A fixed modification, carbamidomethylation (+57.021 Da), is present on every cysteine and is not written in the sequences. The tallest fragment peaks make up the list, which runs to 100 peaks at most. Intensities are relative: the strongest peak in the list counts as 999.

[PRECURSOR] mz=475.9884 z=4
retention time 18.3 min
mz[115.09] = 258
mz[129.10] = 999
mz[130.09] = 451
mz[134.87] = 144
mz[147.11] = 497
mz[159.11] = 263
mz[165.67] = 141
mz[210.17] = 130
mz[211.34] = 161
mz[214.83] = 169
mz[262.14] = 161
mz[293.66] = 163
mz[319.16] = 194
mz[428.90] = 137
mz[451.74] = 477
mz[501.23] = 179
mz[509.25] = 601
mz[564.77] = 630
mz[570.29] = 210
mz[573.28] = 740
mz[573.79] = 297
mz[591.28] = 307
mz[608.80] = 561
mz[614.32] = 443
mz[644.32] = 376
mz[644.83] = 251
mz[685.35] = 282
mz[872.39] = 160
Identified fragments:
y1 +K	147.11
y2 +D	262.14
y3 +G	319.16
y8 2+	451.74
y9 2+ +D	509.25
y10 2+ +Q	573.28
y11 2+ +A	608.80
y12 2+ +A	644.32
b6	614.32
b7 +A	685.35
y1-H2O	129.10
y1-NH3	130.09
y10-NH3 2+	564.77
Match: IKEDGAAAQDGRLQEGDK
Match confidence: 0.90
Other candidates: -
Elemental formula: C77H129N25O31
Calculated monoisotopic mass: 1899.9286 Da
Explained intensity: 68%
Precursor neutral mass: 1899.924 Da
Stretches of unproven order: I1-A6, G11-E15

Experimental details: Species listed for the study: Homo sapiens and Mus musculus. Experimental condition: strain: C57BL/6; material: cerebellum; genotype: wild type; extract: whole tissue lysate (8 M urea); method: Orbitrap Exploris 480. Proteolysis was carried out with trypsin. Fragmentation mode: HCD.